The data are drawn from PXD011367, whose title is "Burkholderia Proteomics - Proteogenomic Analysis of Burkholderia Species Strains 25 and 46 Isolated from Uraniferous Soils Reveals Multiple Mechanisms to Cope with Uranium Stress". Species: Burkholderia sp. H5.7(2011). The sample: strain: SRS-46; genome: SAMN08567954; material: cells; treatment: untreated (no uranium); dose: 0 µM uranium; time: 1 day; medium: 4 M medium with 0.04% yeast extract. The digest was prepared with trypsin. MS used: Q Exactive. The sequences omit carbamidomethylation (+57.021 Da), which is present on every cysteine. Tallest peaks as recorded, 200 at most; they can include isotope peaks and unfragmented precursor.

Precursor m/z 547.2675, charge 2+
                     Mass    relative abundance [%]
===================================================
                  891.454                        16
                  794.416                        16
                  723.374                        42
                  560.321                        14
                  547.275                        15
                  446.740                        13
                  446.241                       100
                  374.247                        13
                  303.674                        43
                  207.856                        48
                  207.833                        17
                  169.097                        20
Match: SDPAYADKAR
Match probability: 99%
Mods: none
Monoisotopic mass: 1092.5200 Da
Error: +0.4 ppm
Intensity explained: 65%
Backbone bonds with an ion: 5 of 9
Source protein: Glycolate oxidase iron-sulfur subunit (glcF, A0A0J5ZY55)
Residues: 264-273
Measured neutral mass: 1092.520 Da
Order taken from the database: S1-D2, A6-D7, K8-R10
Peak annotations: 169.097 (int(PA)), 374.247 (y3), 446.241 (y8++), 446.740 (y8++ 13C), 560.321 (y5), 723.374 (y6), 794.416 (y7), 891.454 (y8)